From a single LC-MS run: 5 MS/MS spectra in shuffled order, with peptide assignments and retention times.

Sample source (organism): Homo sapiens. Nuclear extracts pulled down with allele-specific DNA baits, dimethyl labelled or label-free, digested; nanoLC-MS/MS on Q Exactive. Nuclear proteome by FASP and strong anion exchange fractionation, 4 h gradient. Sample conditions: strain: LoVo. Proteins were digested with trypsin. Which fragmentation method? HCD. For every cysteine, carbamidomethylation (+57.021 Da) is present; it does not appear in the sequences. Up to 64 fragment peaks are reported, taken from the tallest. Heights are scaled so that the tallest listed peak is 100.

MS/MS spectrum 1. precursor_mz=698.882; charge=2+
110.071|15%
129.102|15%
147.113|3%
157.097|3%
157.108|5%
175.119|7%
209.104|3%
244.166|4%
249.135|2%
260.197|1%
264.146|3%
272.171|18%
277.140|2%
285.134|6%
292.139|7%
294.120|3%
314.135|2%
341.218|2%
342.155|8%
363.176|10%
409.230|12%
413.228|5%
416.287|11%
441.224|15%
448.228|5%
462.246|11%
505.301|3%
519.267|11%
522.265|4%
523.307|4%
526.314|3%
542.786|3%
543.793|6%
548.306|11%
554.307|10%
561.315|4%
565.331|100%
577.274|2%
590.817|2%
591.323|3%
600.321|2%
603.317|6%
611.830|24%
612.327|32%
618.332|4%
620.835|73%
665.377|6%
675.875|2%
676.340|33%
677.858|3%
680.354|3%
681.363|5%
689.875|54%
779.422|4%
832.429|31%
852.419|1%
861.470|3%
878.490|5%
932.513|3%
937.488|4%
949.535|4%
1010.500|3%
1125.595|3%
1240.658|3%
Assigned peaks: 565.331 y4 | 620.835 y11++ | 689.875 parent-H2O++ | 612.327 y11-NH3++ | 832.429 b9 | 611.830 b12++ | 272.171 y2 | 129.102 a2 | 110.071 immonium H | 462.246 internal-PGHAV | 548.306 y4-NH3 | 519.267 b6 | 363.176 internal-PGHA | 292.139 internal-PGH | 175.119 y1 | 543.793 y9++ | 603.317 b12-NH3++ | 157.108 y1-H2O | 448.228 b5 | 878.490 y7 | 949.535 y8 | 779.422 y6 | 618.332 b7 | 561.315 internal-PGHAVV | 209.104 internal-HA | 861.470 y7-NH3 | 1125.595 b11 | 932.513 y8-NH3 | 1240.658 y11 | 157.097 b2 | 680.354 y5 | 600.321 b7-H2O
Best match: GVPGHAVVDHRPR
How sure: 99%
RT: 17.2 min

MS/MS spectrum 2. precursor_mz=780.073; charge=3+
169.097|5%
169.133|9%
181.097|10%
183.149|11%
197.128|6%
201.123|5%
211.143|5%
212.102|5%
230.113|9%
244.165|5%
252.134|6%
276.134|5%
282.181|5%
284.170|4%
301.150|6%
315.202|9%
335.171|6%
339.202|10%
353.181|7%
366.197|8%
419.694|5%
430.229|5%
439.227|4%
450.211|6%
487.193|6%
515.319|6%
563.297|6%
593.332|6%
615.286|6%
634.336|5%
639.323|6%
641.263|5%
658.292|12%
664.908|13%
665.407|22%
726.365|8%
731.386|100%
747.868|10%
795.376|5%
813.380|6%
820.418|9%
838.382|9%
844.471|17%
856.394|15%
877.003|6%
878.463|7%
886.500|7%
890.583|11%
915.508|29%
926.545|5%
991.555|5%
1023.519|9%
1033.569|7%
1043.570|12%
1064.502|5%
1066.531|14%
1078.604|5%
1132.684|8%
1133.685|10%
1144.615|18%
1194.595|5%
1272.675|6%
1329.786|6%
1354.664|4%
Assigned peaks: 731.386 y7 | 915.508 y9 | 1144.615 y11 | 844.471 y8 | 856.394 b7 | 1066.531 b9 | 658.292 b5 | 1043.570 y10 | 183.149 internal-PI-CO | 339.202 internal-PIQ | 747.868 b13++ | 230.113 internal-QT | 838.382 b7-H2O | 366.197 y7++ | 301.150 internal-TQA | 563.297 y5 | 1272.675 y12 | 639.323 b11-H2O++ | 450.211 y4 | 169.097 internal-PA | 1194.595 b10 | 634.336 y6 | 282.181 internal-AIP | 211.143 internal-PI | 641.263 b5-NH3 | 419.694 b7-H2O++ | 212.102 internal-QT-H2O
Best match: [Carbamyl]-HGYEKPTPIQTQAIPAIMSGR
How sure: 95%
RT: 197.6 min

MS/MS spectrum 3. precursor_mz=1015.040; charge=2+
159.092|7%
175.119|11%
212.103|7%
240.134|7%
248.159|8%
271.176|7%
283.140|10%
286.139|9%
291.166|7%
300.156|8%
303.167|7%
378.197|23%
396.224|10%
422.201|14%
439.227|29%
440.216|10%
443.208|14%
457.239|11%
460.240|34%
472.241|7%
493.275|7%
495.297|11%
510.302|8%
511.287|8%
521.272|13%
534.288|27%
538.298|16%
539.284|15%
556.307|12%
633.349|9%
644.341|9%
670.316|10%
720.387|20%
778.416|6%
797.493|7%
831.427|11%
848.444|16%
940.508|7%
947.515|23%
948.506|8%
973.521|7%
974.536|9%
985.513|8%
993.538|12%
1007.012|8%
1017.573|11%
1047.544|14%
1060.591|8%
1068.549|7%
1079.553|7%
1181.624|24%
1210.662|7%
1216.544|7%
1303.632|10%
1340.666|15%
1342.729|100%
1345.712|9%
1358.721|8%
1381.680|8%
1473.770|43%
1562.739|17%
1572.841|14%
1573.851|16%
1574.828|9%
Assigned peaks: 1342.729 y14 | 1473.770 y15 | 460.240 y5-NH3 | 439.227 b4-H2O | 534.288 y6 | 1181.624 b11 | 378.197 y4 | 947.515 y10 | 720.387 y8 | 538.298 b5-H2O | 848.444 y9 | 1573.851 y16 isotope | 539.284 b5-NH3 | 1572.841 y16 | 556.307 b5 | 831.427 y9-NH3 | 457.239 b4 | 396.224 internal-PNAI | 283.140 internal-PNA | 670.316 b6-NH3 | 440.216 b4-NH3 | 633.349 y7 | 1060.591 y11 | 291.166 y3 | 212.103 internal-PN | 778.416 y16-NH3++
Best match: [Carbamyl]-EGVKVMPNAIVQSVGVSSGK
How sure: 98%
RT: 216.1 min

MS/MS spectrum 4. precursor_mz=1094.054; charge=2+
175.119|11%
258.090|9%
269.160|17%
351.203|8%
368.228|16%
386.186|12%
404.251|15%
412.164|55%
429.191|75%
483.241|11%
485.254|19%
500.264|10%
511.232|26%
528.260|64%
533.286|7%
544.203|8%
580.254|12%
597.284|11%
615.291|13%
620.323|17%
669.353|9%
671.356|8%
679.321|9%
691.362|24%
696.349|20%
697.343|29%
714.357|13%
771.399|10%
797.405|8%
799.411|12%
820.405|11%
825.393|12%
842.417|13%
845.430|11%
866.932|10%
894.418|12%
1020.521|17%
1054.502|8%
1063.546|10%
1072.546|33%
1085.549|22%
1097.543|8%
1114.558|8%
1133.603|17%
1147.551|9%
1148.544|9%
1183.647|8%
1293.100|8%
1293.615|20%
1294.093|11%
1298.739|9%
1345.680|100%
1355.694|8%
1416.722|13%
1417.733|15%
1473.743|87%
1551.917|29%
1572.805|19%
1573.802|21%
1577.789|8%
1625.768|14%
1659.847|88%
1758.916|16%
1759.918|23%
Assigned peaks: 1345.680 y13 | 1659.847 y17 | 1473.743 y15 | 429.191 b3 | 528.260 b4 | 412.164 b3-NH3 | 511.232 b4-NH3 | 691.362 y7 | 1759.918 y18 isotope | 1573.802 y16 isotope | 696.349 b6-H2O | 1572.805 y16 | 620.323 y6 | 1020.521 y10 | 1133.603 y11 | 1758.916 y18 | 404.251 y4 | 1417.733 y14 isotope | 1416.722 y14 | 842.417 b8 | 615.291 b5 | 714.357 b6 | 825.393 b8-NH3 | 820.405 y8 | 597.284 b5-H2O | 500.264 a4 | 1054.502 b10
Best match: [Carbamyl]-CPKVSVGAPDLSLEASEGSIK
How sure: 98%
RT: 203.9 min

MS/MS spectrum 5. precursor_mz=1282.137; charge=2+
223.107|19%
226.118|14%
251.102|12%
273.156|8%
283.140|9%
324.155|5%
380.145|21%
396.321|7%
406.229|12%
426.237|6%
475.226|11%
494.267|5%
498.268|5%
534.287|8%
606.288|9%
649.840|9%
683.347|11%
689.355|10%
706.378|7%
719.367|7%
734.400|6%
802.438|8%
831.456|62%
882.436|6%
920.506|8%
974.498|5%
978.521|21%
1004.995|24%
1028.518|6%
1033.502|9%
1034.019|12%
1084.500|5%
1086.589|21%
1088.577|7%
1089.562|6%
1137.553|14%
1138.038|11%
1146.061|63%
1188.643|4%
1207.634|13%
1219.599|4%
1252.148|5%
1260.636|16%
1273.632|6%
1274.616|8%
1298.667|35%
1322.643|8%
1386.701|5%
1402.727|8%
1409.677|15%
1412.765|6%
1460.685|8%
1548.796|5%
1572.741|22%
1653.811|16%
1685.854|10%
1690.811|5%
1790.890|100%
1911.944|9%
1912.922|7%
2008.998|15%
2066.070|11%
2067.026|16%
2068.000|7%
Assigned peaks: 1146.061 y21++ | 831.456 y8 | 1004.995 y18++ | 1572.741 y14 | 978.521 y9 | 223.107 internal-YS-CO | 2008.998 y18 | 1409.677 y13 | 226.118 internal-PQ | 1137.553 b10-NH3 | 1207.634 y11 | 406.229 y4 | 251.102 internal-YS | 1685.854 y15 | 1033.502 y19++ | 283.140 internal-PQG | 606.288 internal-PQGPPE | 1911.944 y17 | 273.156 b2 | 1322.643 y12 | 534.287 y5 | 1088.577 y10-H2O | 1089.562 y10-NH3 | 1273.632 parent-NH3++ | 734.400 y7 | 426.237 internal-PSLQ | 498.268 b4 | 974.498 b9-NH3 | 324.155 internal-PPE
Best match: [Carbamyl]-KTPQGPPEIYSDTQFPSLQSTAK
How sure: 98%
RT: 214.2 min